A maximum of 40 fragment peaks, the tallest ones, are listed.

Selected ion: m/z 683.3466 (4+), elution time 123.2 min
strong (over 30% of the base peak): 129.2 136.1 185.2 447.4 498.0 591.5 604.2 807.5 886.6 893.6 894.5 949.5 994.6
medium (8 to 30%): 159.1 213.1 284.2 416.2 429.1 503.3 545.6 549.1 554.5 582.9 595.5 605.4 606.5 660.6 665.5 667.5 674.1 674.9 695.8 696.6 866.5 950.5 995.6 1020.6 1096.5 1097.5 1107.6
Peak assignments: 667.5 y5; 893.6 y7 +PE; 447.4 y7 2+; 994.6 y8 +T; 498.0 y8 2+; 1107.6 y9 +L; 554.5 y9 2+; 604.2 y10 2+ +V; 660.6 y11 2+ +L; 695.8 y12 2+ +A; 1096.5 b9; 549.1 b9 2+; 159.1 immonium W; 894.5 y7 isotope; 995.6 y8 isotope; 1097.5 b9 isotope
Likeliest peptide: WGLEHDEDNLMALVLTPEHLELR
Estimated confidence: 90%
PTMs: none
Formula: C121H188N32O38S
Share of listed intensity explained: 47%
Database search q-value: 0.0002
Stretches of unproven order: W1-N9, L10-M11, P17-E18, H19-R23

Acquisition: Digested with trypsin. Fragmentation: HCD; instrument: Orbitrap Fusion. Low-resolution MS/MS; allow 0.5 m/z on fragment masses.